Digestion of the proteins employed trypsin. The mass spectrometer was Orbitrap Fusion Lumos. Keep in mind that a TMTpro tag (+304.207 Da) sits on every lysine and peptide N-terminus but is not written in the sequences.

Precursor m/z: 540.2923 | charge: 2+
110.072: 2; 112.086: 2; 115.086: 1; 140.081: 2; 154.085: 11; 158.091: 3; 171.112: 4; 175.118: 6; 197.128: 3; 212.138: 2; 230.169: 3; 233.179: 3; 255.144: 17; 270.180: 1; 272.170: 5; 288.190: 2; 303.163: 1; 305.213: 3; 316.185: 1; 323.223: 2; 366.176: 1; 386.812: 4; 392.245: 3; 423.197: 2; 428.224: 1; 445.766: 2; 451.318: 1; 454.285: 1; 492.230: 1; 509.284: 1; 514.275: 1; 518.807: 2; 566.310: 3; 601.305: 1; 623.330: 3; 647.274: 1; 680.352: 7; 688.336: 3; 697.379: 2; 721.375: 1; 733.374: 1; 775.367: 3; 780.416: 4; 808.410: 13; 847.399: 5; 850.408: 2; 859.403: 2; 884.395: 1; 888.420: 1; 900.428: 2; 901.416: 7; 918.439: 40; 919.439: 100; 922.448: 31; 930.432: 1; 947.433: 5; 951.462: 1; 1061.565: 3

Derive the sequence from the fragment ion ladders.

At charge 2+, a precursor m/z of 540.2923 gives a neutral mass of 1078.570 Da.

y ladder (C-terminus first), start = water + proton (19.018):
y1 175.118: +156.100 = R
y2 272.170: +97.052 = P
y ion 514.275: +242.105 = perhaps N + Q (order unknown)
y ion 601.305: +87.030 = S
y ion 688.336: +87.031 = S
Step from the last y ion to MH+: 391.24 = S with the terminal +304.21

The b-ion series, read from the N-terminus, with a start of 1.007 (one proton):
b1 392.245: +391.238 = S with the terminal +304.21
b3 566.310: +174.065 = perhaps A + C, or S + S (order unknown)
b4 623.330: +57.020 = G
b5 680.352: +57.022 = G
b6 808.410: +128.058 = Q
Taking water and the last b ion from MH+ leaves 253.16 = perhaps P + R (order unknown)

The sequence assigned to this spectrum is SSSGGQPR, and its computed mass is 1078.569 Da.

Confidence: 99%
Annotated peaks: y_1 = 175.12, y_2 = 272.17, y_5 = 514.28, y_6 = 601.31, y_7 = 688.34, b_1 = 392.25, b_3 = 566.31, b_4 = 623.33, b_5 = 680.35, b_6 = 808.41, y_1-17 = 158.09, y_2-17 = 255.14, a_6 = 780.42, imm(R-17) = 112.09, intact tag = 305.21